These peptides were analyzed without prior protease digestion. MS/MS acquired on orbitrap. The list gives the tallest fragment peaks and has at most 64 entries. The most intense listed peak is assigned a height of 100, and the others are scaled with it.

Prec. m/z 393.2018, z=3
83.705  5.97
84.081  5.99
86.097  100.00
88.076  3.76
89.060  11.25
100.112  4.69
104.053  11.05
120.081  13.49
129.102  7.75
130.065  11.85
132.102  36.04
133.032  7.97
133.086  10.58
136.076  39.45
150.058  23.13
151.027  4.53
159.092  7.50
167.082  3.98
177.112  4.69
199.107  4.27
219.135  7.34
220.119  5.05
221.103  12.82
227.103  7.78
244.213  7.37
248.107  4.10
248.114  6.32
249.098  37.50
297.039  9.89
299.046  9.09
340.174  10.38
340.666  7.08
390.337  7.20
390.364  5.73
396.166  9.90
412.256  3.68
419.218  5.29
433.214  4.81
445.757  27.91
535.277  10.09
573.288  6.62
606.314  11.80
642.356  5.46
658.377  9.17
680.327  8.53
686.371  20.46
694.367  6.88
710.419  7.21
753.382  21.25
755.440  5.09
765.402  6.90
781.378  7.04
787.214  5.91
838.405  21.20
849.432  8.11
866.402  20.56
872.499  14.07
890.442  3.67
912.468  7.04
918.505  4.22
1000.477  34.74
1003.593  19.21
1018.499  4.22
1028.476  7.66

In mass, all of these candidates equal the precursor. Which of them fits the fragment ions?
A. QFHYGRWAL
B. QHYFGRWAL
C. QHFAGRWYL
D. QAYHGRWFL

Final answer: C, QHFAGRWYL. How many b and y ions match? 2 for A, 2 for B, 4 for C and 1 for D.

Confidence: very strong
Annotated peaks:
132.102 → y1
694.367 → y5
765.402 → y6
912.468 → y7
248.114 → b2-H2O
249.098 → b2-NH3
396.166 → b3-NH3
680.327 → b6-NH3
340.174 → b6-H2O++
340.666 → b6-NH3++
866.402 → b7-NH3
433.214 → b7-H2O++
1028.476 → b8-H2O
86.097 → imm(L/I)
120.081 → imm(F)
136.076 → imm(Y)
159.092 → imm(W)